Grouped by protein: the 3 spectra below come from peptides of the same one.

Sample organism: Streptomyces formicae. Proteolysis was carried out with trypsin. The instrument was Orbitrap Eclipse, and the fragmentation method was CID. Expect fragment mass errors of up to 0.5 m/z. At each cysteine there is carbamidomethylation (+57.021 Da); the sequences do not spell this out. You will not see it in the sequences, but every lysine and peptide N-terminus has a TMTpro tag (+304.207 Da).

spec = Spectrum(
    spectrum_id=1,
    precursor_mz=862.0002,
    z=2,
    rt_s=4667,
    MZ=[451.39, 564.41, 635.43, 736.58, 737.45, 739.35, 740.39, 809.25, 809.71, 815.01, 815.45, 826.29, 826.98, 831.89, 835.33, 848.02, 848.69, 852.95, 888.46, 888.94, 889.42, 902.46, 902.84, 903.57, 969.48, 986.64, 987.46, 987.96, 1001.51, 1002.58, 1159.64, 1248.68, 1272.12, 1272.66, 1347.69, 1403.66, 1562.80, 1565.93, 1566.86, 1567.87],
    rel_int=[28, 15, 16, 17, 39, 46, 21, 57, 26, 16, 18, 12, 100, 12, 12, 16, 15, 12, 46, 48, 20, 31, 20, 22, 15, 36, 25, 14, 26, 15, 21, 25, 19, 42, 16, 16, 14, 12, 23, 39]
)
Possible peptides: {"AVFDSYTAIK": "99%"}
Interpreted peaks:
1272.66 → b9
737.45 → b4
986.64 → y6
451.39 → y1
1248.68 → y8
1159.64 → b8
736.58 → y4
635.43 → y3
1347.69 → y9
969.48 → b6-H2O
564.41 → y2
852.95 → prec-H2O²⁺

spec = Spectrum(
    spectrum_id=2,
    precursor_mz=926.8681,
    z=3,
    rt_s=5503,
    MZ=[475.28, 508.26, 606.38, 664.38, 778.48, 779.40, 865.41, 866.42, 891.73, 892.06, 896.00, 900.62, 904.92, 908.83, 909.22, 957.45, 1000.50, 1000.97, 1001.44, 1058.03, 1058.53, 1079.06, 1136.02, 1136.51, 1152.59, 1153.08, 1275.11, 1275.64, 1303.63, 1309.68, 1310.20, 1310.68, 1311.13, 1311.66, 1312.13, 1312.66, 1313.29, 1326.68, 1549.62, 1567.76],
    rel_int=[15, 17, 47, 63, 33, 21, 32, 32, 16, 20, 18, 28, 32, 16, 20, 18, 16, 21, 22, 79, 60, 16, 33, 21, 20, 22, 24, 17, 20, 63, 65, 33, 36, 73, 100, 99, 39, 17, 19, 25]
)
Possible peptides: {"GIFGVSPFETIDKDGVGK": "99%"}
Interpreted peaks:
1058.03 → b14²⁺
664.38 → y4
1309.68 → y7-NH3
606.38 → y11³⁺ or y6²⁺
1136.02 → b16²⁺
778.48 → b5
865.41 → b6
1567.76 → b12
1001.44 → y13²⁺
1153.08 → y16²⁺
779.40 → y5
909.22 → y11²⁺
957.45 → y12²⁺
1326.68 → y7
508.26 → y2
1079.06 → y15²⁺
1000.50 → b13²⁺
475.28 → b2

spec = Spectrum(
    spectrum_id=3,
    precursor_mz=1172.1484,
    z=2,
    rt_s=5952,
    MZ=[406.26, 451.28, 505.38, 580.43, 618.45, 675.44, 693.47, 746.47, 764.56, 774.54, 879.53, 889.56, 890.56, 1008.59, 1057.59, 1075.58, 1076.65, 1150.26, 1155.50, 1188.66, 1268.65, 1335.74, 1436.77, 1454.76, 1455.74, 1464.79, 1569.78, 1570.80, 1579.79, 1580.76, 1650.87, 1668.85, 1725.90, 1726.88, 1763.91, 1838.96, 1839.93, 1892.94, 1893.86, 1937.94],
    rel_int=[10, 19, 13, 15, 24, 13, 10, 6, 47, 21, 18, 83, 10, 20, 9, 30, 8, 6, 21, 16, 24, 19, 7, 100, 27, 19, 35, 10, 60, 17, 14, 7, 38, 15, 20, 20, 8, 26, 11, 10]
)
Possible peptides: {"TVLGVDGELFEDALEK": "99%"}
Interpreted peaks:
1454.76 → y10
889.56 → b6
1579.79 → b12
764.56 → y4
1725.90 → y13
1569.78 → y11
1075.58 → b8
1455.74 → y10 iso1
1892.94 → b15
1268.65 → y8
618.45 → b3
774.54 → b5
1155.50 → y7
1763.91 → b14
1838.96 → y14
1008.59 → y6
451.28 → y1
1464.79 → b11
1335.74 → b10
879.53 → y5
1580.76 → b12 iso1
1188.66 → b9
580.43 → y2
1726.88 → y13 iso1
1650.87 → b13
675.44 → b4
505.38 → b2
1893.86 → b15 iso1
890.56 → b6 iso1
693.47 → y3
1937.94 → y15
1570.80 → y11 iso1
406.26 → b1
1057.59 → b8-H2O
1839.93 → y14 iso1
1076.65 → b8 iso1
1668.85 → y12

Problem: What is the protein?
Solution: Pyruvate, phosphate dikinase (KY5_2558, A0A291Q7S1).

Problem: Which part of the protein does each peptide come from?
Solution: TVLGVDGELFEDALEK (156-171), AVFDSYTAIK (417-426), GIFGVSPFETIDKDGVGK (825-842).

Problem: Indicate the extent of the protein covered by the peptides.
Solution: Coverage = 44/911 residues = 5%.